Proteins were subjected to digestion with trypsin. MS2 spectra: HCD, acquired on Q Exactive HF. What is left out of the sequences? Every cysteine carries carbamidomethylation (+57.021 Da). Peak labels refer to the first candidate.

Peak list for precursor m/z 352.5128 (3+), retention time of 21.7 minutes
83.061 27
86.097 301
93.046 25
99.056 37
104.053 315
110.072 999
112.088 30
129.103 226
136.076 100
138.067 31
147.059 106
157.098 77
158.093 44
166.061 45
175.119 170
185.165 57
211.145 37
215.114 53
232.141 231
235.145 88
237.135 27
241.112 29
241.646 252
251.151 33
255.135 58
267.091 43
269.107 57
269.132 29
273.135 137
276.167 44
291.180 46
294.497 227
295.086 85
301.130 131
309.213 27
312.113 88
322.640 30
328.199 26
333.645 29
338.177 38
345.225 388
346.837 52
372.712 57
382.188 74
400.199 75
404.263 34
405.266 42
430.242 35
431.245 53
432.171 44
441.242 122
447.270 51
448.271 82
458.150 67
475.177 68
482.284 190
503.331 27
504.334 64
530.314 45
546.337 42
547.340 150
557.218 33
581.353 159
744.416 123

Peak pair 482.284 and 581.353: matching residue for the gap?
Subtraction gives 99.069, which matches the residue mass of valine (V) (99.068).

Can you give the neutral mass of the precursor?
With 1.00728 as the proton mass, (m/z − 1.00728) × 3 = 1054.517 Da.

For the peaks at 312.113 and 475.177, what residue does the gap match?
The interval measures 163.064 and matches tyrosine (Y), residue mass 163.063.

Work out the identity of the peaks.
175.12 = y1 | 232.14 = y2 | 345.23 = y3 | 482.28 = y4 | 241.65 = y4++ | 581.35 = y5 | 291.18 = y5++ | 744.42 = y6 | 372.71 = y6++ | 441.24 = y7++ | 294.50 = y7+++ | 312.11 = b2 | 475.18 = b3 | 158.09 = y1-NH3 | 215.11 = y2-NH3 | 328.20 = y3-NH3 | 147.06 = a1 | 346.84 = parent-NH3+++ | 237.14 = internal-VH | 251.15 = internal-HL | 273.14 = internal-HY-CO | 301.13 = internal-HY | 400.20 = internal-HYV | 86.10 = imm(L/I) | 104.05 = imm(M) | 110.07 = imm(H) | 112.09 = imm(R-NH3) | 136.08 = imm(Y)

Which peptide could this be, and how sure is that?
#1 [+43.0058]-MHYVHLGR (confidence 0.90)